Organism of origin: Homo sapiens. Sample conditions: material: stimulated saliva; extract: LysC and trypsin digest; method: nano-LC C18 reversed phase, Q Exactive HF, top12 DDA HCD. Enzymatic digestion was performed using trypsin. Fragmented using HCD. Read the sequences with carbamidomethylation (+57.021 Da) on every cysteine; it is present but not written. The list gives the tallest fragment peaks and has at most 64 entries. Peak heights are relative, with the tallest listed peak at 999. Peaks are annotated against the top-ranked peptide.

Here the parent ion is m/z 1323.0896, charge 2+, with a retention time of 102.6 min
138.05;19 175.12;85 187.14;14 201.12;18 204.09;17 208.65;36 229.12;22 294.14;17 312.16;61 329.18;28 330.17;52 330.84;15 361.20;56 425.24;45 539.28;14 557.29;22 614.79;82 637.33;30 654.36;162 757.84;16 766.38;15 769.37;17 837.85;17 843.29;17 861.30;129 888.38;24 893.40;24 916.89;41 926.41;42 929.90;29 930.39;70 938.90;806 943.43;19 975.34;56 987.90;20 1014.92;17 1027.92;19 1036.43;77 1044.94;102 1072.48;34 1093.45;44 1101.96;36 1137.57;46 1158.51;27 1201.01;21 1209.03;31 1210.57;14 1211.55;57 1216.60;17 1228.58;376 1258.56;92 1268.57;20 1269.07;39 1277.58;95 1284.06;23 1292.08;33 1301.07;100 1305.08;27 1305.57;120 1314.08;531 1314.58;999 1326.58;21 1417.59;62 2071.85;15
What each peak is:
y1 +R	175.12
y2 +W	361.20
y6	943.43
y8 +WV	1228.58
y11++ +GND	757.84
y12++ +C	837.85
y13++ +T	888.38
y14++ +T	938.90
y16++ +PD	1044.94
y17++ +N	1101.96
y18++ +I	1158.51
y19++ +T	1209.03
y20++ +V	1258.56
b2 +EV	229.12
b3 +T	330.17
b5 +IN	557.29
b7 +PD	769.37
b13	1417.59
y5-NH3	766.38
y6-NH3	926.41
y8-H2O	1210.57
y8-NH3	1211.55
y9-NH3	1326.58
y14-H2O++	929.90
y14-NH3++	930.39
y15-NH3++	987.90
y16-NH3	2071.85
y16-NH3++	1036.43
y17-NH3++	1093.45
b3-H2O	312.16
b4-H2O	425.24
b5-H2O	539.28
a2	201.12
parent-H2O++	1314.08
parent-NH3++	1314.58
internal TIN	329.18
Best match: EVTINPDTTCGNDWVCEHRWR, 0.99
Chemical formula: C111H165N35O37S2; Theoretical neutral mass: 2644.1547 Da; Precursor error: +3.8 ppm; Backbone bonds with an ion: 13 of 20; Neutral mass: 2644.165 Da